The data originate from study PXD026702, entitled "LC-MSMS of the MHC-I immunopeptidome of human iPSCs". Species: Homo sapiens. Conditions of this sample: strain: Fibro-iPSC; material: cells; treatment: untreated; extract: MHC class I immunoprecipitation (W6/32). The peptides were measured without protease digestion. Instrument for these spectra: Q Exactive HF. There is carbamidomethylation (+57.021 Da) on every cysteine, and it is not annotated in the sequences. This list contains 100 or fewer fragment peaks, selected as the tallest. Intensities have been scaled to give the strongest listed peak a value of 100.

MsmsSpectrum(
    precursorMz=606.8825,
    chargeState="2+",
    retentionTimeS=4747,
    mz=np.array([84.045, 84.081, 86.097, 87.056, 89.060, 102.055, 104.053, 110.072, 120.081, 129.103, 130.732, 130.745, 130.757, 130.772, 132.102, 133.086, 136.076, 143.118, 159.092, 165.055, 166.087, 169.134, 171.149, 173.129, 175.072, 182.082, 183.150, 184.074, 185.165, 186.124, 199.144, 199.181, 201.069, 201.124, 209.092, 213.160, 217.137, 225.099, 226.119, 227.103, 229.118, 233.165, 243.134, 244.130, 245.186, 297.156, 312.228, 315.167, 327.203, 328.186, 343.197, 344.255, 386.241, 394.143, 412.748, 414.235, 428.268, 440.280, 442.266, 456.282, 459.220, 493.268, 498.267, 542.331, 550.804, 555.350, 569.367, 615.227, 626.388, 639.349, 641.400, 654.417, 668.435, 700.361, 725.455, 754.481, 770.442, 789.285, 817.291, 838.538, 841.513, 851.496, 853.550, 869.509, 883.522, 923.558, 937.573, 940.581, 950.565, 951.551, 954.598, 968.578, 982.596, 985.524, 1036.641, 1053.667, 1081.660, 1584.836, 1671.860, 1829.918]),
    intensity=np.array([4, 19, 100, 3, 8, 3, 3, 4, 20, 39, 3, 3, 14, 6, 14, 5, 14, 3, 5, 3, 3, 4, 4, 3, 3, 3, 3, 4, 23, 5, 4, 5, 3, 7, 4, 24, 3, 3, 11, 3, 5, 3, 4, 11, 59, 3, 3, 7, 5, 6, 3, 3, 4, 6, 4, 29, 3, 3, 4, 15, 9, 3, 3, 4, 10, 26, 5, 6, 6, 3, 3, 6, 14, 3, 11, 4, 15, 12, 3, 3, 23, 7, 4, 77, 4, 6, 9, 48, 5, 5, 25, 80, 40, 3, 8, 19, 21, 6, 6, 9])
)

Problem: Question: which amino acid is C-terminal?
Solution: Leucine or isoleucine [L/I].

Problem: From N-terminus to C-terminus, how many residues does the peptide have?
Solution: Residue count: 11.

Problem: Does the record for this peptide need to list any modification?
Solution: No, nothing to report.

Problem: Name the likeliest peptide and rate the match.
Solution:
* DKAVKDLVVLL: 0.98

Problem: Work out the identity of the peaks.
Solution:
imm. K-NH3: 84.08
imm. L/I: 86.10
y(1): 132.10
int. VV-CO: 171.15
int. LV-CO: 185.17
int. VV: 199.14
int. DL-CO: 201.12
int. LV: 213.16
b(2)-H2O: 226.12
b(2)-NH3: 227.10
int. DL: 229.12
b(2): 244.13
y(2): 245.19
b(3)-H2O: 297.16
int. LVV: 312.23
b(3): 315.17
int. DLV: 328.19
int. VKD: 343.20
y(3): 344.26
a(4): 386.24
b(4): 414.24
int. VKDL: 456.28
b(5): 542.33
b(6)-H2O: 639.35
b(7): 770.44
a(8): 841.51
b(8)-H2O: 851.50
b(8): 869.51
a(9): 940.58
b(9)-H2O: 950.57
b(9)-NH3: 951.55
b(9): 968.58
a(10): 1053.67
b(10): 1081.66

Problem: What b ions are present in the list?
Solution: b2, b3, b4, b5, b7, b8, b9 and b10.

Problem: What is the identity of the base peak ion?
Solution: m/z 86.097: imm. L/I, the immonium ion of leucine or isoleucine.

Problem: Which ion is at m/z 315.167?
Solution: Peak m/z 315.167 -> b(3): the first 3 residues (DKA), charge 1+.